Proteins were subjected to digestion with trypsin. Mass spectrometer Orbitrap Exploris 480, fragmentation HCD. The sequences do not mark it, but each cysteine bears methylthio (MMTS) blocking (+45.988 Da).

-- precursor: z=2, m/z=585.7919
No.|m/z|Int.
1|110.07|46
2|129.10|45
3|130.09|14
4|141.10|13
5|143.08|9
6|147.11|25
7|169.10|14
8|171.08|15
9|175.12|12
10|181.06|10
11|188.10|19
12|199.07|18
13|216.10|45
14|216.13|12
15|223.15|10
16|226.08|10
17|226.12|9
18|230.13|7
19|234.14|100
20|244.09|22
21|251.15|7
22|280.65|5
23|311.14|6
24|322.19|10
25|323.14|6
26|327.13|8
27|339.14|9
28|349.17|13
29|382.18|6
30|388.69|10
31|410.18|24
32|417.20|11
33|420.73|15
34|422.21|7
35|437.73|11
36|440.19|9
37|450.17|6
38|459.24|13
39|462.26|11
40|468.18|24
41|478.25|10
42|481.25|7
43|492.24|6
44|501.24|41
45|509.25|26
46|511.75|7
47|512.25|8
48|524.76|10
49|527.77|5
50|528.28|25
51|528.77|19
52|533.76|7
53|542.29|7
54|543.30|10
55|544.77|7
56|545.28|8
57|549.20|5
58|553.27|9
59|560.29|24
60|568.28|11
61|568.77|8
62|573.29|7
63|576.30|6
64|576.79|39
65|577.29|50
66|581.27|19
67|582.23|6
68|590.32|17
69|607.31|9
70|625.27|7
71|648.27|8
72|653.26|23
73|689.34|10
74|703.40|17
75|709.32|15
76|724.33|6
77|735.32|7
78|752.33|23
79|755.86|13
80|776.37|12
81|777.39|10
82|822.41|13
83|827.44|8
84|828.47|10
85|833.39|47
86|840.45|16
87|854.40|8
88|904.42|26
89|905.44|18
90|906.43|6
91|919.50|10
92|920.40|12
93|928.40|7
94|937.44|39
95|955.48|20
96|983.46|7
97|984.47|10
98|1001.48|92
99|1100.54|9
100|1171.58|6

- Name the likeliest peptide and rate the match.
  NTDHIQLDSK
Match confidence: confident

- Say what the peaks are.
  110.07,Imm-H
129.10,y1-H2O
130.09,y1-NH3
147.11,y1
188.10,a2
199.07,b2-NH3
216.10,b2
216.13,y2-H2O
223.15,int. HI-CO
234.14,y2
251.15,int. HI
349.17,y3
420.73,y7 2+
440.19,a4
450.17,b4-H2O
462.26,y4
468.18,b4
478.25,y8 2+
528.77,y9 2+
553.27,a5
573.29,y5-NH3
581.27,b5
590.32,y5
703.40,y6
709.32,b6
822.41,b7
840.45,y7
920.40,b8-NH3
937.44,b8
955.48,y8
Probably co-isolated: NESGGHAVPAGSETHFR, charge 3, m/z 584.94; its peaks: y1 175.12, b2 244.09, y2 322.19, y3 459.24, y4 560.29, b6 582.23, b7 653.26, y5 689.34, b8 752.33, y6 776.37, y7 833.39, y8 904.42, y9 1001.48, y10 1100.54, y11 1171.58